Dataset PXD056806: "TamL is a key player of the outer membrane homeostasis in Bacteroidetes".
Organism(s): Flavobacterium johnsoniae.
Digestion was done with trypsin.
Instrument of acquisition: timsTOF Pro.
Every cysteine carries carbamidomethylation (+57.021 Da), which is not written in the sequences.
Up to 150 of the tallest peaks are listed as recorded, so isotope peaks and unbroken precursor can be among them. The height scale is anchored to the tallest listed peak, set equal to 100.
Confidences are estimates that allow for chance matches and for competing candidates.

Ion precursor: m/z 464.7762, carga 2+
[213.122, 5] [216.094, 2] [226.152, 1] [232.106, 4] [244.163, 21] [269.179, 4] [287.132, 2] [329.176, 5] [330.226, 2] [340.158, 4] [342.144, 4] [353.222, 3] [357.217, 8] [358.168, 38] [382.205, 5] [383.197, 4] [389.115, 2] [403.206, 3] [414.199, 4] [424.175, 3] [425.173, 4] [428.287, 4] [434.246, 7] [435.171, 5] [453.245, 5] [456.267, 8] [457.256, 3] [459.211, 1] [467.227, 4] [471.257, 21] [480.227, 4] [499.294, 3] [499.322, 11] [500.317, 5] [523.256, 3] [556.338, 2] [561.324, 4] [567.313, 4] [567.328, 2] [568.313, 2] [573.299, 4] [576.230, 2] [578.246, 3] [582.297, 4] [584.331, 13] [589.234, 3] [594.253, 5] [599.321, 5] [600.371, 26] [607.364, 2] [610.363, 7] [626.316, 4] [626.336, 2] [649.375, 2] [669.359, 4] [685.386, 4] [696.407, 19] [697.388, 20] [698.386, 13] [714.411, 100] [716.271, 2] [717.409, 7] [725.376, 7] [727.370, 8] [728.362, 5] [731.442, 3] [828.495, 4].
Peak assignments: y2-H2O at 226.152, y2 at 244.163, internal NTA at 287.132, b3 at 329.176, internal NTAA at 358.168, y4 at 428.287, parent-NH3(2+) at 456.267, y5 at 499.322, y6 at 600.371, b7 at 685.386, y7-H2O at 696.407, y7-NH3 at 697.388, y7-NH3 M+1 at 698.386, y7 at 714.411
Peptide call: TLNTAAIPK
Assignment confidence: very high
Competing matches: none
Modifications: none | Theoretical neutral mass: 927.5389 Da | Intensity explained: 54% | Bond coverage: 5 of 8 | Protein match: ABC transporter related (Fjoh_2622, A5FGL8) | Residues: 162-170 | Precursor neutral mass: 927.538 Da | Residues whose order the peaks leave open: T1-L2, A6-I7, P8-K9